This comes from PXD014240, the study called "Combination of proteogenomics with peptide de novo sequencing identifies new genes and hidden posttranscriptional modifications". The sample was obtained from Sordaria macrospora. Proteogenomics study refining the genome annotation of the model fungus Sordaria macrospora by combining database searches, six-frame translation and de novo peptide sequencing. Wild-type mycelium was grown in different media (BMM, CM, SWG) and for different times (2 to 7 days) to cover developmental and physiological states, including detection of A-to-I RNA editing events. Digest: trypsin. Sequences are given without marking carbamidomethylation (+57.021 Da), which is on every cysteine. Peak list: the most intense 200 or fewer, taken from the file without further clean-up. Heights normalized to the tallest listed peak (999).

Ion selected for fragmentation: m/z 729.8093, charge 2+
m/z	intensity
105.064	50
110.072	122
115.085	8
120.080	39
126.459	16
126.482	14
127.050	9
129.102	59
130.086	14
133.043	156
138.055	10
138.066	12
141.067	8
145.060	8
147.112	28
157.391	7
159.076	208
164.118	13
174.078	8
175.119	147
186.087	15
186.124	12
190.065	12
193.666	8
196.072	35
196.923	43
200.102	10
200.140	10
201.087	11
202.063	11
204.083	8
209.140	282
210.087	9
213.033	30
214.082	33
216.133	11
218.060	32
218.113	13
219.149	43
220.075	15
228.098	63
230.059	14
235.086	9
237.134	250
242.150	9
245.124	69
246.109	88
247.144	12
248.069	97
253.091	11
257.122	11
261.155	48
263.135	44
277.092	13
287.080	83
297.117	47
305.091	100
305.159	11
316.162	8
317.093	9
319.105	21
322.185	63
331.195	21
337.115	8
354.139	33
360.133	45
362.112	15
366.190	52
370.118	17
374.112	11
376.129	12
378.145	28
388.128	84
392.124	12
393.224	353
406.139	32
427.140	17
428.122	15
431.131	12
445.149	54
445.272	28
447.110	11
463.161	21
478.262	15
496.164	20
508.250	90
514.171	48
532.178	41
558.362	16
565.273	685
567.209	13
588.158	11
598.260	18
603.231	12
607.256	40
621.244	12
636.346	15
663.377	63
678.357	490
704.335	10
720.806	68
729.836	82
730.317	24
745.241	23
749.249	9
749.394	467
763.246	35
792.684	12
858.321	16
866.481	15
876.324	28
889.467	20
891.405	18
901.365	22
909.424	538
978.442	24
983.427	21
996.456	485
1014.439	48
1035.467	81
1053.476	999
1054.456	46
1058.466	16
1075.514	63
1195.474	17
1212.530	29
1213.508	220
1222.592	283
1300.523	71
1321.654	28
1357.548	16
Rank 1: TGSCGSCALGDAFR - confident
PTMs: only the fixed ones; Calculated monoisotopic mass: 1457.6027 Da; Precursor mass error: +0.9 ppm; Explained intensity: 68%; Source protein: Fe-S cluster assembly protein DRE2 (SMACR_05572, A0A8S8ZBV5); Taxon: Sordaria macrospora; Observed mass: 1457.604 Da; Residues whose order the peaks leave open: T1-G2
Peak annotations:
m/z 175.119: y_1
m/z 322.185: y_2
m/z 393.224: y_3
m/z 508.250: y_4
m/z 565.273: y_5
m/z 678.357: y_6
m/z 749.394: y_7
m/z 909.424: y_8
m/z 996.456: y_9
m/z 1053.476: y_10
m/z 1213.508: y_11
m/z 607.256: y_11(2+)
m/z 159.076: b_2
m/z 246.109: b_3
m/z 406.139: b_4
m/z 463.161: b_5
m/z 305.159: y_2-NH3
m/z 891.405: y_8-H2O
m/z 978.442: y_9-H2O
m/z 1035.467: y_10-H2O
m/z 141.067: b_2-H2O
m/z 228.098: b_3-H2O
m/z 388.128: b_4-H2O
m/z 445.149: b_5-H2O
m/z 532.178: b_6-H2O
m/z 763.246: b_8-H2O
m/z 218.113: a_3
m/z 378.145: a_4
m/z 720.806: precursor-H2O(2+)
m/z 127.050: int(GS-H2O)
m/z 145.060: int(GS)
m/z 190.065: int(CG-CO)
m/z 218.060: int(CG)
m/z 220.075: int(SC-CO)
m/z 230.059: int(SC-H2O)
m/z 242.150: int(ALG)
m/z 248.069: int(SC)
m/z 287.080: int(GSC-H2O)
m/z 305.091: int(GSC)
m/z 319.105: int(SCA)
m/z 362.112: int(GSCG)
m/z 376.129: int(GSCA)
m/z 392.124: int(SCGS)
m/z 120.080: immonium F
m/z 133.043: immonium C(cam)